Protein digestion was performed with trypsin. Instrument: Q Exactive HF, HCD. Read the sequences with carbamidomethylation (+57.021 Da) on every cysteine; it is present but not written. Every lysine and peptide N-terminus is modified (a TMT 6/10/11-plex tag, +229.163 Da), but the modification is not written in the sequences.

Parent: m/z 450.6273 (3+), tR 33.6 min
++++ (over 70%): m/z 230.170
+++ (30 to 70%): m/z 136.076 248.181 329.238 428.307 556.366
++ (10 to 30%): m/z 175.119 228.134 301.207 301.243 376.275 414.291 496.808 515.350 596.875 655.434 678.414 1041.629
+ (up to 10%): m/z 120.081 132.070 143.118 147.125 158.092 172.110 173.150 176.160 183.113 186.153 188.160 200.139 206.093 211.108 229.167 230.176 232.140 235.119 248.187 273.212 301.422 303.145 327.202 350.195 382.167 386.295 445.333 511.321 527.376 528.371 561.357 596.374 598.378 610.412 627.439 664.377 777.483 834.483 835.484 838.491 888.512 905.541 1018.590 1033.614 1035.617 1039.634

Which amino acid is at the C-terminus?
Residue: lysine (K).

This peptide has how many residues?
Number of residues: 7.

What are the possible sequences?
VVQVYRK (secure, 98%)

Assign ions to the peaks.
136.076 (imm. Y), 230.170 (tag ion), 301.243 (a1), 327.202 (int VQV), 329.238 (b1), 376.275 (y1), 428.307 (b2), 511.321 (y6++), 515.350 (y2-NH3), 528.371 (a3), 556.366 (b3), 627.439 (a4), 655.434 (b4), 678.414 (y3-NH3), 777.483 (y4-NH3), 905.541 (y5-NH3)

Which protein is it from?
Ral GTPase-activating protein subunit alpha-2 (Ralgapa2, A3KGS3), residues 426 to 432; it is shared, with other genes numbering 2.

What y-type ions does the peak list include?
y1 and y6.